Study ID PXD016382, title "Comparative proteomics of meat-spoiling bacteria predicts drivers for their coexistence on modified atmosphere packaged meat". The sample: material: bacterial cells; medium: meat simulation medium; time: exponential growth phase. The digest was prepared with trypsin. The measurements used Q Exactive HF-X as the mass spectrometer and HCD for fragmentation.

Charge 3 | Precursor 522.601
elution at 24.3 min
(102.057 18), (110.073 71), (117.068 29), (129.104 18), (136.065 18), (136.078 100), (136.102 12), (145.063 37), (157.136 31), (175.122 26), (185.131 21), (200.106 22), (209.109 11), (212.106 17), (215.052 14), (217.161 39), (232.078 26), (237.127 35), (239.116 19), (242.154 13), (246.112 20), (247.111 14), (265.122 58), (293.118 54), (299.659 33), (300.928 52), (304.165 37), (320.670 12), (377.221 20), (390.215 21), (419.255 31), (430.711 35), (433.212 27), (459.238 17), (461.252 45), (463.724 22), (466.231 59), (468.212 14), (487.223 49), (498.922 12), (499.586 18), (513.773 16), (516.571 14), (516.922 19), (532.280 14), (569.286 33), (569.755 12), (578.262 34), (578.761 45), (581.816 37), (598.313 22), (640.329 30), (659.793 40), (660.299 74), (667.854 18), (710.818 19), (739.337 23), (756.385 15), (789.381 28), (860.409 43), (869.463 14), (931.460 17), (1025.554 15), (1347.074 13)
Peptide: AC[Carbamidomethyl]ATHGVLSAHASQR 0.99
Molecular formula: C63H104N24O21S
Explained intensity: 21%
Cleavages seen: 10 of 14
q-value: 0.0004
Source protein: Putative ribose-phosphate pyrophosphokinase (prs, A0A2X0S8N4)
Observed mass: 1564.781 Da
Order not fixed by the main ion series: A3-T4, G6-V7, S9-A10, S13-Q14
Annotation:
- imm(H), 110.073
- y1, 175.122
- b2, 232.078
- y5(2+), 299.659
- y3, 390.215
- y4, 461.252
- y14(3+), 498.922
- precursor-NH3(3+), 516.922
- y11(2+), 581.816
- y5, 598.313
- y13(2+), 667.854
- y7, 756.385
- y8, 869.463
- y10, 1025.554